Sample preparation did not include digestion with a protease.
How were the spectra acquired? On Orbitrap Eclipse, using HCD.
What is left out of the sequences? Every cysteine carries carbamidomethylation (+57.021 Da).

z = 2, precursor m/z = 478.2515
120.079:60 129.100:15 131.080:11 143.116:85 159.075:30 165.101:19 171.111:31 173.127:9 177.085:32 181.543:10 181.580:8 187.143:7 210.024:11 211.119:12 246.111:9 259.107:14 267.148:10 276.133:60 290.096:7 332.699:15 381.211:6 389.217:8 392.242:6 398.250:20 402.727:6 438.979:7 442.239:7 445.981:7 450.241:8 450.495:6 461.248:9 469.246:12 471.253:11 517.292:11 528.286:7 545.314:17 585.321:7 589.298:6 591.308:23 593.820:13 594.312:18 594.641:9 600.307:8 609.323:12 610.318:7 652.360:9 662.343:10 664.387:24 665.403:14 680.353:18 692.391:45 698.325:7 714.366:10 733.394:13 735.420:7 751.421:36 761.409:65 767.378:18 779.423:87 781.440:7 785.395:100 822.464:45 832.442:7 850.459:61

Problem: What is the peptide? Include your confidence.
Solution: AVARFFSAS 0.99

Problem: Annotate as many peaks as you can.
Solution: 785.395 [y7] | 779.423 [b7] | 143.116 [a2] | 761.409 [b7-H2O] | 850.459 [b8] | 120.079 [Imm-F] | 692.391 [b6] | 822.464 [a8] | 751.421 [a7] | 177.085 [y2] | 171.111 [b2] | 159.075 [y2-H2O] | 398.250 [b4] | 767.378 [y7-H2O] | 545.314 [b5] | 469.246 [precursor-H2O^2+] | 714.366 [y6] | 246.111 [y3-H2O] | 832.442 [b8-H2O] | 528.286 [b5-NH3] | 381.211 [b7-H2O^2+]

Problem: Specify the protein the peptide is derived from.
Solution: Lactotransferrin (LTF, P02788), residues 167 to 175.

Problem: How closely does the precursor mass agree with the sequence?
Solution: The computed m/z is 478.2534; the error is therefore -4.0 ppm.

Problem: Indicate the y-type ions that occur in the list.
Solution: y2, y6 and y7.

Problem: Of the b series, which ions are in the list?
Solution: b2, b4, b5, b6, b7 and b8.